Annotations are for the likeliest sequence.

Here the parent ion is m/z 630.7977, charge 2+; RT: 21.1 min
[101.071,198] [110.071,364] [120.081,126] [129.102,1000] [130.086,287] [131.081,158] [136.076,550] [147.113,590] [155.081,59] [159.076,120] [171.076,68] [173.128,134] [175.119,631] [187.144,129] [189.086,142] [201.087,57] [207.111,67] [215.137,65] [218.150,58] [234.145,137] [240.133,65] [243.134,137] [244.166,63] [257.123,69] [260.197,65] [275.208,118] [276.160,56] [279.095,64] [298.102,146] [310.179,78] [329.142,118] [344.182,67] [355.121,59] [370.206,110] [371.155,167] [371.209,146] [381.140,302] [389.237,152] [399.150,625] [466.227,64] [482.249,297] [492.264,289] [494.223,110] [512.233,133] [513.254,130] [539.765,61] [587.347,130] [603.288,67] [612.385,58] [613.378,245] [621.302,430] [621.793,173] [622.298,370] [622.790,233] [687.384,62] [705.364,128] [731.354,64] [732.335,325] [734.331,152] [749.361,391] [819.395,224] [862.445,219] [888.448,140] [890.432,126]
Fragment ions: y(1) 147.113, y(2) 275.208, y(4) 492.264, y(5) 621.302, y(6) 749.361, y(7) 862.445, y(8)++ 482.249, y(9)++ 539.765, b(3) 298.102, b(4) 399.150, b(5) 512.233, y(1)-H2O 129.102, y(1)-NH3 130.086, y(5)-H2O 603.288, y(6)-H2O 731.354, y(6)-NH3 732.335, b(4)-H2O 381.140, b(5)-H2O 494.223, a(2) 155.081, a(4) 371.155, parent-H2O++ 621.793, Q immonium 101.071
Top hit: [Gln->pyro-Glu]-QADTLQEGC[Carbamidomethyl]KK (prob. 99%)
Modified residues: cyclisation to pyroglutamate on the N-terminus and carbamidomethylation on C9 | Chemical formula: C51H85N15O20S | Calculated monoisotopic mass: 1259.5816 Da | Precursor error: -0.6 ppm | Share of listed intensity explained: 50% | Bonds covered: 8 of 10 | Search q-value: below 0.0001 | Organism: Nasonia vitripennis | Measured neutral mass: 1259.581 Da | Order not shown by the fragments: Q1-A2, G8-C9

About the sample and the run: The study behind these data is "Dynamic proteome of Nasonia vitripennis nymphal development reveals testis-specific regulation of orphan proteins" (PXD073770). Sample organism: Nasonia vitripennis. The protease here was trypsin. Instrument: Q Exactive HF.